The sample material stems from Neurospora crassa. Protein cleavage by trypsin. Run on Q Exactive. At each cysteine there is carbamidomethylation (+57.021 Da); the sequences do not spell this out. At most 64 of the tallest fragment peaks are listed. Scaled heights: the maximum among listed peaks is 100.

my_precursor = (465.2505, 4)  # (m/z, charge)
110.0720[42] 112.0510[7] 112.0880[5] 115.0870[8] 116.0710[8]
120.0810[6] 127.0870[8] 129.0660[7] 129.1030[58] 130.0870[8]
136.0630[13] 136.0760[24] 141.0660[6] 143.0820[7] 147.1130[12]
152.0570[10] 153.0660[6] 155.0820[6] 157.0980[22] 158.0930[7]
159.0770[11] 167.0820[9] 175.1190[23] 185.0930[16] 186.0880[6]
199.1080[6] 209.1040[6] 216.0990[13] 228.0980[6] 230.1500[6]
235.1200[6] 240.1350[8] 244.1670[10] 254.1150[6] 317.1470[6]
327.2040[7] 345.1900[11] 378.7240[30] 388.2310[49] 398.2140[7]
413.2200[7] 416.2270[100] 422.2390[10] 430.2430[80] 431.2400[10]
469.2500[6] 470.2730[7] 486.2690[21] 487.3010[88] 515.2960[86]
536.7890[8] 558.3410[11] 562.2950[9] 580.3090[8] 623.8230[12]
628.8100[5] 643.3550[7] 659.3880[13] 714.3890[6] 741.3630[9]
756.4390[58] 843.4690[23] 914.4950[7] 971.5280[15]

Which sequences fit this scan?
RTSAVPSSTGASPTKPSAR
How sure: 99%

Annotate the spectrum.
{"imm(R-NH3)": 112.0880, "int. GA": 129.0660, "int. SA-H2O": 141.0660, "int. PS-CO": 157.0980, "y1-NH3": 158.0930, "int. SA": 159.0770, "int. PS-H2O": 167.0820, "y1": 175.1190, "int. PS": 185.0930, "int. PT": 199.1080, "int. GAS": 216.0990, "int. TK": 230.1500, "int. STGA": 317.1470, "int. PTK": 327.2040, "b3": 345.1900, "y7++": 378.7240, "a4": 388.2310, "b4-H2O": 398.2140, "y4-NH3": 413.2200, "b4": 416.2270, "y8++": 422.2390, "y4": 430.2430, "y10++": 486.2690, "a5": 487.3010, "b5": 515.2960, "y11++": 536.7890, "y5": 558.3410, "y12++": 580.3090, "y13++": 623.8230, "y6": 659.3880, "y7": 756.4390, "y8": 843.4690, "y9": 914.4950, "y10": 971.5280}

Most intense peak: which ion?
At m/z 416.2270: b4, corresponding to the first 4 residues (RTSA), charge 1+.

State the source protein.
ELK domain-containing protein (NCU04826, Q7S6K9), residues 190 to 208.

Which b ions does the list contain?
b3, b4 and b5.

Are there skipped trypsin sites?
Count: 1. Location: after R1.